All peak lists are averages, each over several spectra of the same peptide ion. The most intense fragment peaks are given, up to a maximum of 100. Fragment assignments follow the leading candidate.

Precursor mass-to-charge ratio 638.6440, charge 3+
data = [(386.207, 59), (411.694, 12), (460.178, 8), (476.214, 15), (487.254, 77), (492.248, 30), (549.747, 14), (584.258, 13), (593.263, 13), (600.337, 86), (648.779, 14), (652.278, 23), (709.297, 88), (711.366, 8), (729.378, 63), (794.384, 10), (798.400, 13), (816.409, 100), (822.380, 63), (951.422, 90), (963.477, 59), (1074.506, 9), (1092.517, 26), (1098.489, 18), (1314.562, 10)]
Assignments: 386.207 = y3, 487.254 = y4, 600.337 = y5, 729.378 = y6, 816.409 = y7, 963.477 = y8, 1092.517 = y9, 492.248 = b5, 652.278 = b6, 709.297 = b7, 822.380 = b8, 411.694 = b8++, 951.422 = b9, 476.214 = b9++, 1098.489 = b10, 549.747 = b10++, 593.263 = b11++, 1314.562 = b12, 711.366 = y6-H2O, 798.400 = y7-H2O, 1074.506 = y9-H2O, 584.258 = b11-H2O++, 648.779 = b12-H2O++, 794.384 = a8, 460.178 = int(C[Carbamidomethyl]GLE)
Ranked matches:
  HTGPVC[Carbamidomethyl]GLEFSELTPNR [0.99]
Matched intensity: 100%; Bond coverage: 10 of 16; Order not fixed by the main ion series: H1-V5, P15-R17

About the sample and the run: The sample analysed here came from Zea mays. Fragmentation technique: CID.